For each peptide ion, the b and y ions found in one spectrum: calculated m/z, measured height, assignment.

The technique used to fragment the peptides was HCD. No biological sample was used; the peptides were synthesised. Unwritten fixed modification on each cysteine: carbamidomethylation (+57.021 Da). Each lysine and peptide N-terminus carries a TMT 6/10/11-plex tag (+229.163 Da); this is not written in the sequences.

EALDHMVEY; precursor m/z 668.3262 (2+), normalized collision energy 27
1025.529 ... 0.040 [b7]
926.460 ... 0.110 [b6]
795.420 ... 0.250 [b5]
678.292 ... 0.030 [y5]
658.361 ... 0.290 [b4]
577.789 ... 1.000 [b8++]
543.334 ... 0.030 [b3]
541.233 ... 0.010 [y4]
513.268 ... 0.780 [b7++]
463.734 ... 0.980 [b6++]
410.192 ... 0.020 [y3]
398.214 ... 0.900 [b5++]
311.124 ... 0.030 [y2]
182.081 ... 0.010 [y1]

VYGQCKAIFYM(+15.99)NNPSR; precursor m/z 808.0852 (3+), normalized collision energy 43
1194.671 ... 0.070 [b6]
937.466 ... 0.140 [y13++]
844.965 ... 0.070 [b10++]
837.413 ... 0.150 [b5]
763.434 ... 0.450 [b9++]
689.899 ... 0.500 [b8++]
677.382 ... 0.290 [b4]
633.357 ... 0.780 [b7++]
597.839 ... 0.500 [b6++]
587.290 ... 0.190 [y5]
549.323 ... 0.200 [b3]
492.302 ... 0.340 [b2]
473.247 ... 0.150 [y4]
359.204 ... 0.490 [y3]
329.239 ... 1.000 [b1]
175.119 ... 0.710 [y1]

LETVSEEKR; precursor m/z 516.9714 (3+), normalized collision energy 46
976.562 ... 0.050 [y6]
877.494 ... 0.150 [y5]
759.445 ... 0.060 [b5]
672.413 ... 0.080 [b4]
603.830 ... 0.050 [y8++]
573.345 ... 0.270 [b3]
539.309 ... 0.040 [y7++]
472.297 ... 0.300 [b2]
343.254 ... 0.140 [b1]
331.213 ... 0.060 [y3++]
266.692 ... 0.130 [y2++]
175.119 ... 1.000 [y1]

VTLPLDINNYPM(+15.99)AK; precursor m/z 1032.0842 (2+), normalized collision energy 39
1520.798 ... 0.010 [y11]
1372.767 ... 0.030 [b10]
1209.704 ... 0.070 [b9]
1195.634 ... 0.020 [y8]
1095.661 ... 0.050 [b8]
1082.550 ... 0.020 [y7]
981.618 ... 0.060 [b7]
968.507 ... 0.010 [y6]
868.534 ... 0.310 [b6]
854.464 ... 0.030 [y5]
753.507 ... 0.070 [b5]
691.401 ... 0.230 [y4]
640.423 ... 0.080 [b4]
543.370 ... 0.730 [b3]
447.313 ... 0.210 [y2]
430.286 ... 1.000 [b2]
376.276 ... 0.280 [y1]
329.239 ... 0.540 [b1]

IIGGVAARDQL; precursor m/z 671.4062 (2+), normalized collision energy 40
999.558 ... 0.610 [y10]
886.474 ... 0.620 [y9]
829.453 ... 0.080 [y8]
811.524 ... 0.140 [b7]
772.431 ... 0.030 [y7]
740.487 ... 0.330 [b6]
673.363 ... 0.080 [y6]
669.450 ... 0.490 [b5]
605.859 ... 0.040 [b10++]
602.326 ... 0.060 [y5]
570.381 ... 0.360 [b4]
541.830 ... 0.340 [b9++]
531.289 ... 0.060 [y4]
513.360 ... 0.090 [b3]
484.316 ... 0.120 [b8++]
456.338 ... 0.270 [b2]
375.187 ... 0.010 [y3]
343.254 ... 1.000 [b1]
260.160 ... 0.020 [y2]
132.102 ... 0.030 [y1]

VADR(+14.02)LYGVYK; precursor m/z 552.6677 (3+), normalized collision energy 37
1117.657 ... 0.040 [b8]
971.576 ... 0.110 [y6]
858.492 ... 0.330 [y5]
695.429 ... 0.750 [y4]
664.382 ... 0.260 [y9++]
640.864 ... 0.090 [b9++]
638.407 ... 0.160 [y3]
628.864 ... 0.020 [y8++]
571.350 ... 0.660 [y7++]
559.332 ... 0.110 [b8++]
539.339 ... 1.000 [y2]
515.303 ... 0.590 [b3]
509.798 ... 0.100 [b7++]
481.287 ... 0.060 [b6++]
400.276 ... 0.120 [b2]
399.755 ... 0.040 [b5++]
376.276 ... 0.470 [y1]
343.213 ... 0.270 [b4++]
329.239 ... 0.170 [b1]
319.707 ... 0.030 [y3++]
270.173 ... 0.040 [y2++]

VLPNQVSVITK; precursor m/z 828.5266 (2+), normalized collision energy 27
1327.815 ... 0.140 [y10]
1280.778 ... 0.030 [b10]
1214.731 ... 0.520 [y9]
1179.730 ... 0.060 [b9]
1117.678 ... 0.020 [y8]
1066.646 ... 0.060 [b8]
1003.635 ... 0.020 [y7]
967.577 ... 0.030 [b7]
880.545 ... 0.100 [b6]
875.576 ... 0.090 [y6]
781.477 ... 0.070 [b5]
776.508 ... 0.200 [y5]
689.476 ... 0.050 [y4]
664.411 ... 0.210 [y10++]
653.418 ... 0.020 [b4]
607.869 ... 0.050 [y9++]
590.407 ... 0.160 [y3]
477.323 ... 0.200 [y2]
442.323 ... 1.000 [b2]
376.276 ... 0.150 [y1]
329.239 ... 0.470 [b1]

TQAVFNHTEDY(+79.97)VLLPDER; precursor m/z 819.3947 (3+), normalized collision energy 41
1199.534 ... 0.020 [y9]
1084.507 ... 0.050 [y8]
1027.552 ... 0.040 [b7]
890.493 ... 0.290 [b6]
841.478 ... 0.040 [y7]
808.353 ... 0.080 [b11++]
776.450 ... 0.240 [b5]
742.409 ... 0.130 [y6]
686.838 ... 0.140 [b10++]
664.792 ... 0.030 [y10++]
629.382 ... 0.400 [b4]
564.804 ... 0.040 [b8++]
530.314 ... 0.500 [b3]
516.241 ... 0.270 [y4]
514.280 ... 0.050 [b7++]
459.276 ... 0.220 [b2]
419.188 ... 0.030 [y3]
331.218 ... 0.110 [b1]
304.162 ... 1.000 [y2]
175.119 ... 0.390 [y1]

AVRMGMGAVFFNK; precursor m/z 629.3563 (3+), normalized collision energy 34
1510.786 ... 0.080 [b12]
1396.743 ... 0.110 [b11]
1330.685 ... 0.070 [y10]
1249.675 ... 0.190 [b10]
1199.644 ... 0.040 [y9]
1102.606 ... 0.420 [b9]
1011.582 ... 0.120 [y7]
1003.538 ... 0.260 [b8]
954.561 ... 0.060 [y6]
932.501 ... 0.090 [b7]
883.524 ... 0.200 [y5]
793.431 ... 0.060 [y12++]
784.456 ... 0.910 [y4]
755.897 ... 0.170 [b12++]
744.439 ... 0.050 [b5]
698.875 ... 0.210 [b11++]
637.387 ... 0.980 [y3]
625.341 ... 0.590 [b10++]
556.377 ... 0.030 [b3]
551.807 ... 0.700 [b9++]
502.273 ... 0.510 [b8++]
490.319 ... 1.000 [y2]
466.754 ... 0.120 [b7++]
438.243 ... 0.050 [b6++]
400.276 ... 0.110 [b2]
392.731 ... 0.130 [y4++]
376.276 ... 0.830 [y1]
372.723 ... 0.070 [b5++]
344.212 ... 0.030 [b4++]
319.197 ... 0.030 [y3++]
301.207 ... 0.130 [b1]
278.692 ... 0.120 [b3++]
245.663 ... 0.030 [y2++]

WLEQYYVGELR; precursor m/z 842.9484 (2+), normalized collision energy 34
1510.778 ... 0.130 [b10]
1397.694 ... 0.370 [b9]
1269.647 ... 0.670 [y10]
1268.651 ... 0.120 [b8]
1211.630 ... 0.240 [b7]
1156.563 ... 0.400 [y9]
1112.561 ... 0.350 [b6]
1027.521 ... 0.340 [y8]
949.498 ... 0.510 [b5]
899.462 ... 0.180 [y7]
786.435 ... 0.480 [b4]
736.399 ... 0.160 [y6]
658.376 ... 0.430 [b3]
573.336 ... 0.070 [y5]
529.334 ... 0.370 [b2]
474.267 ... 0.160 [y4]
416.250 ... 0.760 [b1]
288.203 ... 1.000 [y2]
175.119 ... 0.540 [y1]

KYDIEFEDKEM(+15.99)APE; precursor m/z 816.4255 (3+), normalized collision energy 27
1582.751 ... 0.053 [y11]
1340.624 ... 0.053 [y9]
1102.082 ... 0.434 [b12++]
1066.563 ... 0.158 [b11++]
1064.513 ... 0.066 [y7]
993.045 ... 0.145 [b10++]
949.486 ... 0.092 [y6]
928.524 ... 0.118 [b9++]
865.518 ... 0.039 [b3]
749.895 ... 0.382 [b8++]
692.382 ... 0.250 [b7++]
627.860 ... 0.132 [b6++]
587.428 ... 0.039 [b1]
554.326 ... 0.329 [b5++]
489.805 ... 0.079 [b4++]
433.263 ... 1.000 [b3++]
375.749 ... 0.039 [b2++]
316.150 ... 0.158 [y3]
294.218 ... 0.039 [b1++]
245.113 ... 0.961 [y2]
148.060 ... 0.039 [y1]